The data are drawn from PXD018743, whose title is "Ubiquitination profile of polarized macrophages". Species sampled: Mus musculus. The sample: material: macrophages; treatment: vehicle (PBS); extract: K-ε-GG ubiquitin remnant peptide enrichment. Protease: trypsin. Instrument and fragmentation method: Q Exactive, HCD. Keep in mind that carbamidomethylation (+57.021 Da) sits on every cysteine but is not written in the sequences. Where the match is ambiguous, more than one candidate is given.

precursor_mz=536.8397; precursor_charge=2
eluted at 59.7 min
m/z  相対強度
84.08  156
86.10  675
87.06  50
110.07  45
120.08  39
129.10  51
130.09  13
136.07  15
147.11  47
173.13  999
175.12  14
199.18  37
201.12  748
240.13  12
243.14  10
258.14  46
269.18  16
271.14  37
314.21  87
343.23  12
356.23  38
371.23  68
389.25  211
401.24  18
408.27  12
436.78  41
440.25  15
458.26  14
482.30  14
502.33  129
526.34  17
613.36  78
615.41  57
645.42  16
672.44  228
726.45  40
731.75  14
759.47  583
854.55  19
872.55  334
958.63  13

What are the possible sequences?
SLLSGLLK[GG]K, 99%

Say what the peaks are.
K-NH3 immonium = 84.08, L/I immonium = 86.10, y1-H2O = 129.10, y1-NH3 = 130.09, y1 = 147.11, a2 = 173.13, b2 = 201.12, int LSG-H2O = 240.13, int LSG = 258.14, b3 = 314.21, int LK[GG] = 356.23, y6-H2O²⁺ = 371.23, y2 = 389.25, b4 = 401.24, y7²⁺ = 436.78, b5-H2O = 440.25, b5 = 458.26, y3 = 502.33, int GLLK[GG] = 526.34, y4 = 615.41, y5 = 672.44, y6 = 759.47, y7-H2O = 854.55, y7 = 872.55

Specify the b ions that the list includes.
b2, b3, b4 and b5.

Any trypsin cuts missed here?
Missed sites: 0.